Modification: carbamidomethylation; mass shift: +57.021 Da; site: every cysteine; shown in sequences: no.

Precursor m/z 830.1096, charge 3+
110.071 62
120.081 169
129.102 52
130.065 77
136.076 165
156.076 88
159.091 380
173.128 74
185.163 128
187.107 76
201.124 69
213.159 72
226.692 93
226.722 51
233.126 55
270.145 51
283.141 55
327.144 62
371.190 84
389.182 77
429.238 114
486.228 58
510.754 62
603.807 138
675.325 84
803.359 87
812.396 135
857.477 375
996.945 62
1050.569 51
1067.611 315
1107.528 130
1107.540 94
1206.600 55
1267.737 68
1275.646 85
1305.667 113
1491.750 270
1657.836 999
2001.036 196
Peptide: VSTTVETFQDLSLPIPGKEDLAK
Confidence: very likely
Modifications: none; Theoretical neutral mass: 2487.3108 Da; Precursor mass error: -1.6 ppm; Organism: Homo sapiens; Neutral mass: 2487.307 Da
Ions assigned: 120.081 F immonium, 129.102 y1-H2O, 187.107 b2, 201.124 y2-NH3, 270.145 b3-H2O, 371.190 b4-H2O, 429.238 y8(2+), 857.477 y8, 1050.569 y19(2+), 1067.611 y10, 1267.737 y12, 2001.036 y18

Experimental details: The sample was prepared from Homo sapiens. Recorded for this sample: material: cell lysate immunoprecipitate; genotype: USP20-Flag overexpression; treatment: anti-Flag (USP20-Flag) pull-down. Enzymatic digestion was performed using trypsin. Which instrument? Orbitrap Exploris 480. Fragment peaks have been charge-reduced to 1+ wherever their charge could be determined.